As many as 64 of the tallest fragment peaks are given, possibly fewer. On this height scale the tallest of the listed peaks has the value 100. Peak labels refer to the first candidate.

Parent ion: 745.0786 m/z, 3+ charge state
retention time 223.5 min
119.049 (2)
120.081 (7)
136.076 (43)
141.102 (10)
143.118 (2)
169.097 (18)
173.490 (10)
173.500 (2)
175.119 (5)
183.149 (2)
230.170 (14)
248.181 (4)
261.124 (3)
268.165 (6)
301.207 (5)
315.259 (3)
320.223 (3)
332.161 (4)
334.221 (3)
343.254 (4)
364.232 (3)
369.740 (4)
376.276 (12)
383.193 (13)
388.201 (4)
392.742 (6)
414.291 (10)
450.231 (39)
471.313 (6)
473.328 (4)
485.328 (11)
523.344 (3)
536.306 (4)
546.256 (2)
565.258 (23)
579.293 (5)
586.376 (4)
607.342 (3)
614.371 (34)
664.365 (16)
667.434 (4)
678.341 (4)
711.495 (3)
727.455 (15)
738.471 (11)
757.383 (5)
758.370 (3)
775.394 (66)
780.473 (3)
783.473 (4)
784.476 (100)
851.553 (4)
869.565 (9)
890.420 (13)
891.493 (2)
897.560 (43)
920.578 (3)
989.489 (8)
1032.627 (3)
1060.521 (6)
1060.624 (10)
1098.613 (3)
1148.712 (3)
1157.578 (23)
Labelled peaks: {"y1 +K(tmt)": 376.28, "y2 +C(cam)": 536.31, "y3 +A": 607.34, "y4 +G": 664.37, "y6 +NI": 891.49, "b1 +(tmt)-L": 343.25, "b2 +Q": 471.31, "b4 +PV": 667.43, "b5 +A": 738.47, "b6 +L": 851.55, "b8 +SC(cam)": 1098.61, "y12-NH3++": 775.39, "b7-H2O": 920.58, "a1": 315.26, "int(PVA)": 268.17, "intact tag": 230.17}
Proposed peptide: (tmt)-LQPVALSC(cam)MLNIGAC(cam)K(tmt)
Assignment confidence: 99%
Modifications: a TMT 6/10/11-plex tag on the N-terminus, carbamidomethylation on C8, carbamidomethylation on C15 and a TMT 6/10/11-plex tag on K16
Share of listed intensity explained: 23%
Species: Sus scrofa
Observed mass: 2232.214 Da
Probably co-isolated: (tmt)-LAALLPLGPGALR/2 at m/z 745.98, with y1 175.12, b2 414.29, b3 485.33, b5 711.50, y8 780.47, y12 1148.71

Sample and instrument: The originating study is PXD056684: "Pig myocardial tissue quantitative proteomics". Sampled organism(s): Sus scrofa domesticus. Experimental condition: strain: Large White; material: myocardial tissue. The proteins had been digested by trypsin. For these measurements the instrument was Orbitrap Fusion and fragmentation was done by HCD.